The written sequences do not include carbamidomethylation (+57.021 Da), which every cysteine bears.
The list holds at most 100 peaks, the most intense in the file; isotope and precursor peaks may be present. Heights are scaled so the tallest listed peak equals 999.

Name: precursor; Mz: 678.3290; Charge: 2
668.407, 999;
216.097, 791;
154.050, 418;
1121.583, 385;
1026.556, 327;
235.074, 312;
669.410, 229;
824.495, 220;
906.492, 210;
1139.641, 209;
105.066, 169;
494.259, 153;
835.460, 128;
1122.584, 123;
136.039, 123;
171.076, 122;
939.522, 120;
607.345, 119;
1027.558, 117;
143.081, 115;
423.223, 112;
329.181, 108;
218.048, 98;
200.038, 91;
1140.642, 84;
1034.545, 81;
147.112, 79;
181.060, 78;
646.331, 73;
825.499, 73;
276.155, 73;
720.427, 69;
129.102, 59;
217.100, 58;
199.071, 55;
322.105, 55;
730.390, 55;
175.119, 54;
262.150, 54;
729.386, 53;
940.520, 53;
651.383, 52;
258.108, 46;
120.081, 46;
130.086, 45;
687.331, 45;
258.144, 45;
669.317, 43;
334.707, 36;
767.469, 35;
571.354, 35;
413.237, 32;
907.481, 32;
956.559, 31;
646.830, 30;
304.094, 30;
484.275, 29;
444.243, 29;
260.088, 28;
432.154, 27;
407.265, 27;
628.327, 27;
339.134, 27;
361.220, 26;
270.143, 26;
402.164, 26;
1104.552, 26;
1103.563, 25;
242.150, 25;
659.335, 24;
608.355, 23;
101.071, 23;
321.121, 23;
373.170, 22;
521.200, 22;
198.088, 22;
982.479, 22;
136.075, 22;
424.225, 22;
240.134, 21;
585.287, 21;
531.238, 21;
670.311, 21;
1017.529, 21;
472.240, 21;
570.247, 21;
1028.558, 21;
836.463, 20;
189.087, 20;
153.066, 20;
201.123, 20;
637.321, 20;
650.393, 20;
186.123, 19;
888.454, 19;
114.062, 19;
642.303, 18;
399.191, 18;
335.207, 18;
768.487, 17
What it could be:
- SM[+15.9949]SQADILAFEK	firm, 99%
Theoretical neutral mass: 1354.6439 Da | Precursor mass error: -0.3 ppm | Bond coverage: 10 of 11 | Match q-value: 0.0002
Peak identities:
101.071 imm Q
120.081 imm F
129.102 y1-H2O
130.086 y1-NH3
147.112 y1
171.076 b2-CH4SO
235.074 b2
258.108 b3-CH4SO
258.144 y2-H2O
276.155 y2
304.094 b3-H2O
322.105 b3
402.164 int SQAD
413.237 int ADIL
423.223 y3
424.225 y3 isotope
432.154 b4-H2O
494.259 y4
521.200 b5
607.345 y5
646.331 precursor-CH4SO++
646.830 precursor-CH4SO++ isotope
669.317 precursor-H2O++
720.427 y6
835.460 y7
836.463 y7 isotope
906.492 y8
1017.529 y9-NH3
1034.545 y9
1103.563 y10-H2O
1104.552 y10-NH3
1121.583 y10
1122.584 y10 isotope

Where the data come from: The sample is from Marchantia polymorpha. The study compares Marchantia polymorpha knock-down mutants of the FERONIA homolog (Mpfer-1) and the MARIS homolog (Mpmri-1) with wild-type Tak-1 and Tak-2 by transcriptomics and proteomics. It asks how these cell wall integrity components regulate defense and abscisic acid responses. Sample details: run type: fraction series; material: thallus with rhizoids; pooled conditions: Tak-1, Tak-2, Mpfer-1, Mpmri-1; extract: strong cation exchange fractionation; fraction: SCX fraction 5. Digestion protease: trypsin. Mass spectrometer Q Exactive Plus, fragmentation HCD.